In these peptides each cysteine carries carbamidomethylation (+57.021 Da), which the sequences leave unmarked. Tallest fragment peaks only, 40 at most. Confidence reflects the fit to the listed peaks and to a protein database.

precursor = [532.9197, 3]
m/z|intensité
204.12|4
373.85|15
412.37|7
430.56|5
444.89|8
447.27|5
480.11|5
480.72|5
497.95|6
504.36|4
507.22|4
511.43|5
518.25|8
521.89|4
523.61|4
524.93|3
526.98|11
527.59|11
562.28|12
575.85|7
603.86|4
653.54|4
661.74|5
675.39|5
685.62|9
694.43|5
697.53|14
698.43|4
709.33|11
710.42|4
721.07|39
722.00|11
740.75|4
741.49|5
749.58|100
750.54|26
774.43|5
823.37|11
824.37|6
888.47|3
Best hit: VGAYHFVNFDQDGK (prob. 0.99)
Chemical formula: C73H101N19O22
Theoretical neutral mass: 1595.7369 Da
Bonds covered: 10 of 13
Protein: GH25 family lysozyme (B2M23_15480, A0AAC9QWC0)
Location: 98-111
Species: Eubacterium limosum
Observed mass: 1595.737 Da
Stretches of unproven order: H5-F6, Q11-D12, G13-K14
What each peak is: 204.12 -> y2 | 412.37 -> y7 2+ | 444.89 -> b8 2+ | 447.27 -> y4 | 518.25 -> b9 2+ | 562.28 -> y5 | 575.85 -> b10 2+ | 603.86 -> y10 2+ | 675.39 -> b6 | 685.62 -> y11 2+ | 697.53 -> b12 2+ | 709.33 -> y6 | 710.42 -> y6 isotope | 721.07 -> y12 2+ | 749.58 -> y13 2+ | 774.43 -> b7 | 823.37 -> y7 | 824.37 -> y7 isotope | 888.47 -> b8

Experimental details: Material from Eubacterium limosum was analysed. Sample details: strain: ATCC 8486; material: cells; medium: defined medium with 50 mM proline betaine; treatment: growth substrate proline betaine. Proteins were cut into peptides with trypsin. Data were collected on Orbitrap Fusion. Low-resolution MS/MS; allow 0.5 m/z on fragment masses.